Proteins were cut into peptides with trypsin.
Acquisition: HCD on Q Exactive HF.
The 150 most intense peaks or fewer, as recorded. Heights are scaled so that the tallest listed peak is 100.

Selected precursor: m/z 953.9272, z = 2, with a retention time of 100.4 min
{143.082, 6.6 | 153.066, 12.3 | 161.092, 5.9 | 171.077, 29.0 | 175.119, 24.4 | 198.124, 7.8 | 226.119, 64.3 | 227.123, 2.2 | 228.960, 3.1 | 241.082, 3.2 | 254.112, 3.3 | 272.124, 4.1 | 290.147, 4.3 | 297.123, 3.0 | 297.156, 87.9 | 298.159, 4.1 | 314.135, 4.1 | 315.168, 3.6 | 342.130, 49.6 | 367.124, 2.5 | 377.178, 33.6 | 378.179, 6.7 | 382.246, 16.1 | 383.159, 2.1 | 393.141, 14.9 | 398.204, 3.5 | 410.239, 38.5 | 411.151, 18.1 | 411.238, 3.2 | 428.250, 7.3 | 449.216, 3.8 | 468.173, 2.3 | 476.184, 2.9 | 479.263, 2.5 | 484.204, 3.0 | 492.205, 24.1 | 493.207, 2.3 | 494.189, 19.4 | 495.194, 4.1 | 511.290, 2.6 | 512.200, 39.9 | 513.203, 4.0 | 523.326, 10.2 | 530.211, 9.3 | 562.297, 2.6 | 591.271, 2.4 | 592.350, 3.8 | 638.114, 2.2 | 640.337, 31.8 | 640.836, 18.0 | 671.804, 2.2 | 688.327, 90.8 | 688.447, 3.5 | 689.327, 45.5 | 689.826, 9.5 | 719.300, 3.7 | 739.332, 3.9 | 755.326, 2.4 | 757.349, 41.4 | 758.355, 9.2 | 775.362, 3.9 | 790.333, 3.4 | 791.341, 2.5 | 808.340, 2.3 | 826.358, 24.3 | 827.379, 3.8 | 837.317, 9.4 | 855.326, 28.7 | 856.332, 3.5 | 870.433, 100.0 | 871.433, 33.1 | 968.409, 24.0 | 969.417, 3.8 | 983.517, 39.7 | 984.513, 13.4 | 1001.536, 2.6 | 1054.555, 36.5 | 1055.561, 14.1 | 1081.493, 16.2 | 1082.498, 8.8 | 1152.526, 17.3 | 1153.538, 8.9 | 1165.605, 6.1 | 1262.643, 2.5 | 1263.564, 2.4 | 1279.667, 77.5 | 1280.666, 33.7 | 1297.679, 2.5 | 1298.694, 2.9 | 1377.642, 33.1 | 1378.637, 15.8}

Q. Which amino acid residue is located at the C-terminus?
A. R, arginine.

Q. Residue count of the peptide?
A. Number of residues: 17.

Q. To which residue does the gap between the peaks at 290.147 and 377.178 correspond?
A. With a residue mass of 87.032, serine (S) matches the gap of 87.031.

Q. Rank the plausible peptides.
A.
1. (-17.03)-QETSTPQAILS(+79.97)PVDSDR [0.99]

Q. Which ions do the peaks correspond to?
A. 870.43 is y8-H3PO4 | 688.33 is y6 | 297.16 is int. PQA | 1279.67 is y12-H3PO4 | 226.12 is int. PQ | 342.13 is b3 | 689.33 is y6 M+1 | 757.35 is y7-H3PO4 | 512.20 is b5-H2O | 983.52 is y9-H3PO4 | 410.24 is int. PQAI | 1054.56 is y10-H3PO4 | 1280.67 is y12-H3PO4 M+1 | 377.18 is y3 | 1377.64 is y12 | 871.43 is y8-H3PO4 M+1 | 640.34 is y12-H3PO4^2+ | 855.33 is y7 | 175.12 is y1 | 826.36 is b8 | 492.21 is y4 | 968.41 is y8 | 411.15 is b4-H2O | 640.84 is y12-H3PO4^2+ M+1 | 1152.53 is y10 | 1081.49 is y9 | 1378.64 is y12 M+1 | 1055.56 is y10-H3PO4 M+1 | 984.51 is y9-H3PO4 M+1 | 523.33 is int. PQAIL | 837.32 is y7-H2O | 530.21 is b5 | 758.36 is y7-H3PO4 M+1 | 1153.54 is y10 M+1 | 1082.50 is y9 M+1 | 198.12 is int. PQ-CO | 378.18 is y3 M+1 | 290.15 is y2 | 298.16 is int. PQA M+1 | 314.14 is a3 | 513.20 is b5-H2O M+1 | 969.42 is y8 M+1 | 398.20 is int. TPQA | 856.33 is y7 M+1 | 411.24 is int. PQAI M+1 | 241.08 is b2 | 755.33 is b7 | 1263.56 is y11-NH3 | 591.27 is y5 | 493.21 is y4 M+1 | 227.12 is int. PQ M+1